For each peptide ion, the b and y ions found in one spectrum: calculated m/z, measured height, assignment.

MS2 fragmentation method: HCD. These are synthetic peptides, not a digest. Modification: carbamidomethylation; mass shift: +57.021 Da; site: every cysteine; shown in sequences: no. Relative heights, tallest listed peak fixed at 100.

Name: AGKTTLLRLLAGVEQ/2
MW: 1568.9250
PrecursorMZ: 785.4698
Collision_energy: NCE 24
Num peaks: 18
129.066 7 b2
147.076 21 y1
257.161 7 b3
276.119 21 y2
358.208 7 b4
432.209 14 y4
503.246 21 y5
569.869 14 b11²⁺
572.340 7 b6
598.380 14 b12²⁺
647.914 71 b13²⁺
712.435 100 b14²⁺
885.515 7 y8
998.599 7 y9
1067.693 29 b10
1138.731 29 b11
1294.821 21 b13
1313.779 7 y12

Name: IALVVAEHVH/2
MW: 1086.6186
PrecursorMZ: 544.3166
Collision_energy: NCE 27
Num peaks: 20
156.077 12 y1
185.128 62 b2
255.145 5 y2
298.213 63 b3
346.180 8 y6²⁺
392.204 10 y3
395.714 10 y7²⁺
397.281 24 b4
452.256 46 y8²⁺
487.775 21 y9²⁺
496.349 5 b5
521.247 12 y4
567.386 2 b6
592.284 50 y5
691.352 100 y6
790.421 48 y7
833.488 3 b8
903.505 26 y8
932.556 4 b9
974.542 10 y9

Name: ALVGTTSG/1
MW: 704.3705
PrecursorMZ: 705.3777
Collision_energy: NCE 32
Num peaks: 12
163.071 15 y2
185.128 100 b2
264.119 50 y3
284.197 35 b3
341.218 25 b4
365.167 11 y4
422.188 19 y5
442.266 19 b5
521.257 39 y6
543.314 5 b6
630.346 2 b7
634.341 4 y7

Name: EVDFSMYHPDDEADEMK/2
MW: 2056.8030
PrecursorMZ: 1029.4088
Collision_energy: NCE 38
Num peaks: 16
147.113 44 y1
229.118 14 b2
278.153 45 y2
344.145 25 b3
407.196 15 y3
491.214 9 b4
522.223 22 y4
578.246 6 b5
593.260 16 y5
709.286 5 b6
722.303 17 y6
837.329 19 y7
952.356 7 y8
1009.408 12 b8
1049.409 100 y9
1186.468 13 y10

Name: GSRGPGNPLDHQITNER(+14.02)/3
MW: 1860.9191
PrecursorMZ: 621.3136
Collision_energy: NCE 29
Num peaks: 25
189.135 36 y1
301.162 6 b3
362.180 35 b8²⁺
387.709 5 y6²⁺
418.722 7 b9²⁺
456.238 89 y7²⁺
476.236 16 b10²⁺
512.258 6 b6
513.752 21 y8²⁺
533.268 42 y4
544.765 55 b11²⁺
608.794 100 b12²⁺
618.820 30 y10²⁺
626.300 75 b7
646.352 87 y5
665.337 29 b13²⁺
723.353 7 b8
772.882 17 b15²⁺
774.410 87 y6
781.390 19 y14²⁺
836.437 21 b9
837.403 27 b16²⁺
911.469 32 y7
951.464 90 b10
1026.496 45 y8

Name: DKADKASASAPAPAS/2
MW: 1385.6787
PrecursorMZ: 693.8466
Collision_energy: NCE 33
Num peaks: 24
177.087 13 y2
244.129 5 b2
274.140 4 y3
315.166 4 b3
345.177 100 y4
430.193 8 b4
437.717 3 b9²⁺
473.235 2 b10²⁺
513.267 22 y6
521.762 11 b11²⁺
558.288 6 b5
605.807 7 b13²⁺
641.325 1 b14²⁺
671.336 1 y8
716.357 5 b7
787.394 1 b8
829.405 2 y10
874.427 28 b9
945.464 2 b10
957.500 2 y11
1042.516 56 b11
1072.527 2 y12
1143.564 3 y13
1210.606 2 b13